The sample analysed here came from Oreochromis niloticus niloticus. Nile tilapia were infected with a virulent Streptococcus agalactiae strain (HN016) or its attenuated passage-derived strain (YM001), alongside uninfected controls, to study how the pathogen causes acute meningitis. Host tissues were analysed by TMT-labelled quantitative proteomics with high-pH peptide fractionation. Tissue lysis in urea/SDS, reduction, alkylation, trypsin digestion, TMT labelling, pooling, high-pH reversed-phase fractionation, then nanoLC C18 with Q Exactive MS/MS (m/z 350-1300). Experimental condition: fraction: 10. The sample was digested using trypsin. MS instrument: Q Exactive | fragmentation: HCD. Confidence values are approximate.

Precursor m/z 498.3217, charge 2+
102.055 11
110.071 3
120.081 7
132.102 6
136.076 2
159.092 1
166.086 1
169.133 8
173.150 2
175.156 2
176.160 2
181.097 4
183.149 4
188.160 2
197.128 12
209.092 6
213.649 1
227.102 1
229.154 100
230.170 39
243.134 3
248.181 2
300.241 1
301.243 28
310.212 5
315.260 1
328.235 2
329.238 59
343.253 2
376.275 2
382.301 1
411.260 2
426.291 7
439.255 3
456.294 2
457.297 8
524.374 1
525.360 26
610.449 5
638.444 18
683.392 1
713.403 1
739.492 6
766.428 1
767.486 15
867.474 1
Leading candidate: [+229.1629]-VPVLEPL (98%)
Formula: C45[13C]4H83N8[15N]O12; Theoretical neutral mass: 994.6266 Da; Cleavages seen: 6 of 6; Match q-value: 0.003; Neutral mass: 994.629 Da; Termini: one end was not made by the enzyme; Order not fixed by the main ion series: none
Peak assignments: 102.06 -> imm. E | 132.10 -> y1 | 169.13 -> int(PV-28) | 197.13 -> int(PV) | 209.09 -> int(EP-18) | 227.10 -> int(EP) | 229.15 -> y2 | 230.17 -> intact tag | 243.13 -> int(LE) | 301.24 -> a1 | 310.21 -> int(PVL) | 329.24 -> b1 | 426.29 -> b2 | 439.26 -> int(PVLE) | 525.36 -> b3 | 610.45 -> a4 | 638.44 -> b4 | 739.49 -> a5 | 767.49 -> b5